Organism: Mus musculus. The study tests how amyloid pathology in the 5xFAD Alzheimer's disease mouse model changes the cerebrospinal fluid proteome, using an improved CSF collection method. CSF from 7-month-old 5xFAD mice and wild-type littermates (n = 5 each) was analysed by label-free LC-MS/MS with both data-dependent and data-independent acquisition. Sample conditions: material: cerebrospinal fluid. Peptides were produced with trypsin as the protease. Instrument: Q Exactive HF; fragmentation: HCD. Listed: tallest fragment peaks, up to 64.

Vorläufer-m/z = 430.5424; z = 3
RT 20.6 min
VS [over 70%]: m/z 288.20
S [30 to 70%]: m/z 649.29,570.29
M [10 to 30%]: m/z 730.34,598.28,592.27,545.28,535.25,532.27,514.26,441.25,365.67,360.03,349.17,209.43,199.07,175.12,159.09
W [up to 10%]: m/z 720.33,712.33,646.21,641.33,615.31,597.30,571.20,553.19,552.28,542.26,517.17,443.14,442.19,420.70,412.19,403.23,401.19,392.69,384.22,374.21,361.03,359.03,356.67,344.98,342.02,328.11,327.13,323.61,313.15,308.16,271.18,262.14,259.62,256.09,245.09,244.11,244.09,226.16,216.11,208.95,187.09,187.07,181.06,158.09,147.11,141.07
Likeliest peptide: KPSAGEAGGWSDK
Assignment confidence: near certain
Modified residues: none
Chemical formula: C55H84N16O20
Monoisotopic mass: 1288.6048 Da
Mass error: +0.5 ppm
Backbone bonds with an ion: 10 of 12
From protein: CD99 antigen-like protein 2 (Cd99l2, Q8BIF0)
Species: Mus musculus
Residues whose order the peaks leave open: K1-P2, S3-A4
Annotated peaks:
570.29 b6
649.29 y6
349.17 y3
159.09 imm. W
592.27 y5
441.25 b5
535.25 y4
147.11 y1
262.14 y2
720.33 y7
259.62 y4-NH3^2
442.19 int PSAGE
226.16 b2
313.15 int PSAG
552.28 b6-H2O
641.33 b7
384.22 b4